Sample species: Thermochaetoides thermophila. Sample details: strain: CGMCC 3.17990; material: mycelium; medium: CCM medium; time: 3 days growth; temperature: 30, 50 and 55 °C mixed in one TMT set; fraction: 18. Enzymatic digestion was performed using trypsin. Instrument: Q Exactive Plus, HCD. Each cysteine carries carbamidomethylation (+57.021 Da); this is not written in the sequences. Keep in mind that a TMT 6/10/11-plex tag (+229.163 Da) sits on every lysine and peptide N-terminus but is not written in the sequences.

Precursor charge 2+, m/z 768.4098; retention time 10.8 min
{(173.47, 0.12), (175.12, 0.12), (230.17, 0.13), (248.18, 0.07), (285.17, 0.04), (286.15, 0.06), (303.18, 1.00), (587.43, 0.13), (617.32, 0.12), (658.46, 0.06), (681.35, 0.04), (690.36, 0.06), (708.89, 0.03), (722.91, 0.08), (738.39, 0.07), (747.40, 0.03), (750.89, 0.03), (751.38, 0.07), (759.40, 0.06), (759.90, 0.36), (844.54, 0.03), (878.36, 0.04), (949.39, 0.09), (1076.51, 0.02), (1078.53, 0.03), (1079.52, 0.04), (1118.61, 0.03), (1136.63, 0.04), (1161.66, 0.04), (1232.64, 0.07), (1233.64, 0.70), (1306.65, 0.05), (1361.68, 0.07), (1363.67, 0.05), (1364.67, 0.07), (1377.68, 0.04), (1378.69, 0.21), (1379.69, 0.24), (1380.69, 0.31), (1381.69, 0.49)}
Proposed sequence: KAWCNDQR - very high
Mods: only the fixed ones; Formula: C60[13C]8H108N18[15N]2O18S; Precursor error: -1.9 ppm; Matched intensity: 56%; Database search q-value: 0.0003; Protein: DUF7707 domain-containing protein (CTHT_0056530, G0SCA5); Taxon: Chaetomium thermophilum; Measured neutral mass: 1534.805 Da
Peak annotations:
{(173.47, 0.12) ?, (175.12, 0.12) y1+, (230.17, 0.13) whole tag, (248.18, 0.07) ?, (285.17, 0.04) y2-H2O+, (286.15, 0.06) y2-NH3+, (303.18, 1.00) y2+, (587.43, 0.13) b1+, (617.32, 0.12) b6++, (658.46, 0.06) b2+, (681.35, 0.04) b7++, (690.36, 0.06) ?, (708.89, 0.03) ?, (722.91, 0.08) ?, (738.39, 0.07) ?, (747.40, 0.03) ?, (750.89, 0.03) ?, (751.38, 0.07) ?, (759.40, 0.06) precursor-H2O++, (759.90, 0.36) precursor-NH3++, (844.54, 0.03) b3+, (878.36, 0.04) y6+, (949.39, 0.09) y7+, (1076.51, 0.02) ?, (1078.53, 0.03) ?, (1079.52, 0.04) ?, (1118.61, 0.03) b5+, (1136.63, 0.04) ?, (1161.66, 0.04) ?, (1232.64, 0.07) ?, (1233.64, 0.70) b6+, (1306.65, 0.05) ?, (1361.68, 0.07) ?, (1363.67, 0.05) ?, (1364.67, 0.07) ?, (1377.68, 0.04) ?, (1378.69, 0.21) ?, (1379.69, 0.24) ?, (1380.69, 0.31) ?, (1381.69, 0.49) ?}